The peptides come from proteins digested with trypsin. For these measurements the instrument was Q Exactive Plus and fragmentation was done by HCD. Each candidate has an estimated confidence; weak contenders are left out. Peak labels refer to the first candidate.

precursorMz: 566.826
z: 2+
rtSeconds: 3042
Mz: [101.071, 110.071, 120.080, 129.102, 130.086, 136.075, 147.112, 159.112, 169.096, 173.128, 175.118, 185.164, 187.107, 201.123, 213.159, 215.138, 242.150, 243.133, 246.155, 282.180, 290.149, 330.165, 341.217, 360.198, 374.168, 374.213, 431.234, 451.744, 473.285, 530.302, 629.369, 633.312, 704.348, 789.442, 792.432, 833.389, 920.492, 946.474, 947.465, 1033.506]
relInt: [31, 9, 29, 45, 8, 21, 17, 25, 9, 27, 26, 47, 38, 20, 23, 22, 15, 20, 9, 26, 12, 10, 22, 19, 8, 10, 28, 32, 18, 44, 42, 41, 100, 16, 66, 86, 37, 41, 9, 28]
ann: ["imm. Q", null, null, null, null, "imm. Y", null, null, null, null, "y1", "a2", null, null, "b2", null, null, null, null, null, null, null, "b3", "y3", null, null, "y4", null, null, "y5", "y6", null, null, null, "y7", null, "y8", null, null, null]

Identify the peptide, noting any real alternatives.
  VLQYVVAGQR 0.99
Probably co-isolated: VSLEAC[+57.0215]VQAR (2+), giving 187.11 (b2); 246.16 (y2); 374.21 (y3); 473.29 (y4); 633.31 (y5); 704.35 (y6); 833.39 (y7); 946.47 (y8); 1033.51 (y9)